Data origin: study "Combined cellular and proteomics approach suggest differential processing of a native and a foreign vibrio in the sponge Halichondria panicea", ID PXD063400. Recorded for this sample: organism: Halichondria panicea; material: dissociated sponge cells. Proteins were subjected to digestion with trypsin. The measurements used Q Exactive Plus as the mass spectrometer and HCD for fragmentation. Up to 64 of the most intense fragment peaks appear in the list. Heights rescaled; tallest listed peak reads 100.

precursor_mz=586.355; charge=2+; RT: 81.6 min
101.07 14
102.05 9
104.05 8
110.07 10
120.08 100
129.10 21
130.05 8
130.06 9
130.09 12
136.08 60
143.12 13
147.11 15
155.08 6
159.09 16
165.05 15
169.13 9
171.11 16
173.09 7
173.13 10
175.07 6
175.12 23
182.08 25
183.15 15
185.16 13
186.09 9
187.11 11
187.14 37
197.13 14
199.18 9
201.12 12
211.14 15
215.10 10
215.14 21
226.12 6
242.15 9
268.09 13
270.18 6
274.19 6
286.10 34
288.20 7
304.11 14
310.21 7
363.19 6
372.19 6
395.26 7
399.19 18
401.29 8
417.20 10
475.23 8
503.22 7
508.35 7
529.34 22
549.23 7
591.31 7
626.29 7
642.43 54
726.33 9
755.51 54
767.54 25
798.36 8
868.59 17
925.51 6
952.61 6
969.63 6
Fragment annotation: 101.07 (imm(Q)), 175.07 (a2), 175.12 (y1), 286.10 (b3-H2O), 288.20 (y2), 304.11 (b3), 399.19 (b4-H2O), 401.29 (y3), 417.20 (b4), 529.34 (y4), 642.43 (y5), 755.51 (y6), 868.59 (y7), 952.61 (y8-NH3)
Leading candidate: DSTLILQLIR (50%); else DSTLILQLLR (50%)
Mass alone cannot separate the I and L versions.
Observed mass: 1170.695 Da